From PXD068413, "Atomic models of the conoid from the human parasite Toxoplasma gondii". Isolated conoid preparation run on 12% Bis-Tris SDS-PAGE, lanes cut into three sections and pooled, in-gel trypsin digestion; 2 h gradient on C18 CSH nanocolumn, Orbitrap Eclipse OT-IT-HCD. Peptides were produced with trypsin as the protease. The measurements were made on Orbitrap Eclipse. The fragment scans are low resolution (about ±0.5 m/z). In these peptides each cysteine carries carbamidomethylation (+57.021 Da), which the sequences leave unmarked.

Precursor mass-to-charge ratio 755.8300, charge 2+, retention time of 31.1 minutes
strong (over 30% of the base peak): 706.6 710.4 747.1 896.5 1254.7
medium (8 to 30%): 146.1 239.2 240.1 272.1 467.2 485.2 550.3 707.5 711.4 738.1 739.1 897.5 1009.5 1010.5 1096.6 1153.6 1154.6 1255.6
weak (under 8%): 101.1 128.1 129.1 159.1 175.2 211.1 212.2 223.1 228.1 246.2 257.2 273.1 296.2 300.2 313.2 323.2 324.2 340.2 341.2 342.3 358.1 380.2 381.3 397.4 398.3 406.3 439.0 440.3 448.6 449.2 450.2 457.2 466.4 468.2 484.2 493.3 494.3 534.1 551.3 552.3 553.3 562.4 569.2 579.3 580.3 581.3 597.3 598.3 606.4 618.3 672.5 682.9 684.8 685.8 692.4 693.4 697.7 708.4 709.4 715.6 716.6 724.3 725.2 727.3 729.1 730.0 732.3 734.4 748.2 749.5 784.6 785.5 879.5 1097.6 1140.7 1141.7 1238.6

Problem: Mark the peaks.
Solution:
Imm-W: 159.1
y1: 175.2
b2-H2O: 239.2
b2-NH3: 240.1
y2: 246.2
b2: 257.2
b3-H2O: 340.2
b3-NH3: 341.2
b4-H2O: 397.4
b4-NH3: 398.3
y3: 406.3
b5-NH3: 485.2
y4: 493.3
y5: 550.3
y5 iso1: 551.3
y6-NH3: 693.4
y6: 710.4
y6 iso1: 711.4
precursor-H2O^2+: 747.1
b7-NH3: 784.6
b7-NH3 iso1: 785.5
y7-NH3: 879.5
y7: 896.5
y7 iso1: 897.5
y8: 1009.5
y8 iso1: 1010.5
y9: 1096.6
y9 iso1: 1097.6
y10: 1153.6
y10 iso1: 1154.6
y11: 1254.7
y11 iso1: 1255.6

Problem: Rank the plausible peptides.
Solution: QQTGSLWCGSCAR
Confidence in the match: 0.99
Lower-ranked matches: nothing close

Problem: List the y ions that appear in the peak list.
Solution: y1, y2, y3, y4, y5, y6, y7, y8, y9, y10 and y11.

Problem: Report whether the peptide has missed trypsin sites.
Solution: No missed cleavages.